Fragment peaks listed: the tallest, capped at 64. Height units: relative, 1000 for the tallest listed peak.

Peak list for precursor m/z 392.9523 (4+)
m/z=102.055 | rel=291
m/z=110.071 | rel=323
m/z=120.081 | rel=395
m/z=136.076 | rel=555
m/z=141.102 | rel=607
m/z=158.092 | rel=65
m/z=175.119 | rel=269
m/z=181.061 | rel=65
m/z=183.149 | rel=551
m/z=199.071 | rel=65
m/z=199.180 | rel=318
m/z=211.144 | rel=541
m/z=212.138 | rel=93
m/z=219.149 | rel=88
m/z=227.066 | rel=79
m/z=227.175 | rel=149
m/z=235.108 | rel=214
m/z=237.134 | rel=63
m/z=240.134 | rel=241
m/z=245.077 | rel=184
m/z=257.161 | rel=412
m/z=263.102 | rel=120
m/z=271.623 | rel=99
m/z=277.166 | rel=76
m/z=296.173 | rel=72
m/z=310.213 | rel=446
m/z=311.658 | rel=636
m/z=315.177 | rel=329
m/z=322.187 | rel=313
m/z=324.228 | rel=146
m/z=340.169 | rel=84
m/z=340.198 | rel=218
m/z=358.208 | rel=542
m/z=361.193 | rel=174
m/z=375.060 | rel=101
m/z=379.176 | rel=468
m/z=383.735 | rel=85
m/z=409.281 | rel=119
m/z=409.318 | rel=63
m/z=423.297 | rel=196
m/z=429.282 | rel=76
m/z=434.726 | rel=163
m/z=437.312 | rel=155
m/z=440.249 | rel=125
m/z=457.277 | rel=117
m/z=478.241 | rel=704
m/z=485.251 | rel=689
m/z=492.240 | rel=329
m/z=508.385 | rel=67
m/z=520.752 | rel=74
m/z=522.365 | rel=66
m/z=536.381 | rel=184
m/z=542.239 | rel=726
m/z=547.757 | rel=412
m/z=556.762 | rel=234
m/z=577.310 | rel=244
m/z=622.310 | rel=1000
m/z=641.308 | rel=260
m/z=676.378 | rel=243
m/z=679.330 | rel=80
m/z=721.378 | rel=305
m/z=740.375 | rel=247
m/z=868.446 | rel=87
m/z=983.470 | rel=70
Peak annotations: 622.310 y4, 485.251 y3, 311.658 y4++, 136.076 imm. Y, 358.208 b3, 547.757 y8-H2O++, 257.161 b2, 120.081 b2-H2O++, 492.240 y7++, 110.071 imm. H, 322.187 y2, 721.378 y5, 102.055 imm. E, 175.119 y1, 240.134 b2-NH3, 556.762 y8++, 340.198 b3-H2O, 235.108 internal-DF-CO, 245.077 internal-ED, 361.193 y5++, 434.726 y6++, 440.249 b4-NH3, 263.102 internal-DF, 457.277 b4, 868.446 y6, 227.066 internal-ED-H2O, 429.282 a4, 983.470 y7, 158.092 y1-NH3, 237.134 internal-VH
Best hit: [+57.0215]-KATVEDFVHYFR, probability 55%; else K[+57.0215]ATVEDFVHYFR, probability 20%
Measured neutral mass: 1567.780 Da

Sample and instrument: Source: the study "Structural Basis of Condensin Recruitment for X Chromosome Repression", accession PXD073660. Taxonomy: Caenorhabditis elegans. Sample conditions: treatment: BS3 cross-linking; dose: 0.5 mM BS3; extract: in-gel trypsin digest of cross-linked bands. The proteins were cleaved with trypsin. Note that the instrument was Orbitrap Ascend.